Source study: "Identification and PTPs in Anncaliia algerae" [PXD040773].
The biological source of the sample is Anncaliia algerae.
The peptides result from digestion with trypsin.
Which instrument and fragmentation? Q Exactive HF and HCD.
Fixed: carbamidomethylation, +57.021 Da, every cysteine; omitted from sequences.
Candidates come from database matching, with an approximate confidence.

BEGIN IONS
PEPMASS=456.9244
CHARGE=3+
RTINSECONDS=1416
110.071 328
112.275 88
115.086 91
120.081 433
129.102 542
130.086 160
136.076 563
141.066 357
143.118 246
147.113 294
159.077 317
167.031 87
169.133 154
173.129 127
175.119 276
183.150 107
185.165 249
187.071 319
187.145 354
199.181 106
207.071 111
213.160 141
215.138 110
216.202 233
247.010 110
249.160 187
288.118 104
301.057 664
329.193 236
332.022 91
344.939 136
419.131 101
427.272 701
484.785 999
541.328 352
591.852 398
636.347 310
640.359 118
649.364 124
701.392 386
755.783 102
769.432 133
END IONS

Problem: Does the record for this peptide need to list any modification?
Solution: Negative.

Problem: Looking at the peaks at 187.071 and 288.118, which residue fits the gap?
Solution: It works out to 101.047, which fits threonine (T) (residue mass 101.048).

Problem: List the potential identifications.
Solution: {"ADTIDAALLRPGR": "99%"}

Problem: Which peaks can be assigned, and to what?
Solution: 159.077 a2, 175.119 y1, 187.071 b2, 288.118 b3, 329.193 y3, 427.272 y8++, 484.785 y9++, 541.328 y10++, 591.852 y11++, 640.359 y12-H2O++, 649.364 y12++

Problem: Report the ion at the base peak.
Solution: Assignment for m/z 484.785: y9++, i.e. the last 9 residues (DAALLRPGR), charge 2+.